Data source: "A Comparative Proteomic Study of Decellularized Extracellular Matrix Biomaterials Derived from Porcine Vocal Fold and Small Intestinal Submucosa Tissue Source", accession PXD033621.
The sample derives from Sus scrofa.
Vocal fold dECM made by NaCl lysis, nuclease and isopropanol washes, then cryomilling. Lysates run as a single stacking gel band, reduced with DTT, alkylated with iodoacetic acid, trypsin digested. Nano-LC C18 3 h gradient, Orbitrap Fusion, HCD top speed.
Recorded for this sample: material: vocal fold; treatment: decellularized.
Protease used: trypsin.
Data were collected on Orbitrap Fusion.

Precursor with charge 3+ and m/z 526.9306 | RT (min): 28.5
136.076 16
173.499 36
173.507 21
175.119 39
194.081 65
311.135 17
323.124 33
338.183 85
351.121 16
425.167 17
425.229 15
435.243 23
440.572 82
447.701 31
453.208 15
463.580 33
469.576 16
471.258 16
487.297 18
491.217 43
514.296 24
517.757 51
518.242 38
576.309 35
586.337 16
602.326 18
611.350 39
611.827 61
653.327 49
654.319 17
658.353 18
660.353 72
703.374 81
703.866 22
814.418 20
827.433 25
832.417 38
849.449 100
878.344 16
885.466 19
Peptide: GDSPASSKPVSIDYR
Reliability: confident, 99%
Other candidates: none
Monoisotopic mass: 1577.7686 Da
Precursor error: +0.9 ppm
Explained intensity: 46%
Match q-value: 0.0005
Observed mass: 1577.770 Da
Peaks accounted for:
ion	m/z
imm Y	136.076
y1+	175.119
y2+	338.183
y7++	425.229
y12+++	440.572
y3+	453.208
internal PASSK	471.258
y10++	576.309
y11++	611.827
y5+	653.327
y12++	660.353
y13++	703.866
y7-NH3+	832.417
y7+	849.449